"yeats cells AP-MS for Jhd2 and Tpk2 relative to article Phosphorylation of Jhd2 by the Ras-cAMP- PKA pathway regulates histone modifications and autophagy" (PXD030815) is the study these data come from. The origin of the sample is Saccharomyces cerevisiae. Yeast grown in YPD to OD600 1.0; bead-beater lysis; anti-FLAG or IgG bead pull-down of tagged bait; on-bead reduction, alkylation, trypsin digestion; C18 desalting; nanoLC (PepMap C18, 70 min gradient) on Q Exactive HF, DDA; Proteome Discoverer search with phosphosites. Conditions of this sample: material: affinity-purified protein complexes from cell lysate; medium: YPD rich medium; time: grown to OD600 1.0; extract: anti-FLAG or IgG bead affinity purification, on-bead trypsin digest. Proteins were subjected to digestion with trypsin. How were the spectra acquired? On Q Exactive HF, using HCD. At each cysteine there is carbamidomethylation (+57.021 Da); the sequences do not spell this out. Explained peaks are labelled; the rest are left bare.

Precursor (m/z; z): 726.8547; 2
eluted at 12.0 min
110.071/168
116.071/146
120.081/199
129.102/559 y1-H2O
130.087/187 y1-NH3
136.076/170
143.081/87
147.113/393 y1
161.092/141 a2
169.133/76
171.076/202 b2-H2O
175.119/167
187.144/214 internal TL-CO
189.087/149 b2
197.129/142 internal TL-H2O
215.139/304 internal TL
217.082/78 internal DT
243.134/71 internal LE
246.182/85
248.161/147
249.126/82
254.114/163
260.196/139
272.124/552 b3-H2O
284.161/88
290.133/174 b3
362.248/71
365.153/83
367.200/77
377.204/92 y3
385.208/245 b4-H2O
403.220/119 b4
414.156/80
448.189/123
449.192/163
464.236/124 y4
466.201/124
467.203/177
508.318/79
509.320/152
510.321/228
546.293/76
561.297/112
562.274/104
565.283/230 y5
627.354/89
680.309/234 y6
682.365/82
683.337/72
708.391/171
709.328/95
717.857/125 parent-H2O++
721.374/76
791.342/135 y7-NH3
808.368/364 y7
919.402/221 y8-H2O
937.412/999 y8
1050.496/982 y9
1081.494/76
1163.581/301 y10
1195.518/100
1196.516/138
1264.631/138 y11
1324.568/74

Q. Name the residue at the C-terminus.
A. Lysine (K).

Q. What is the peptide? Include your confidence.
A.
  TSTLLEQDTSTEK [99%]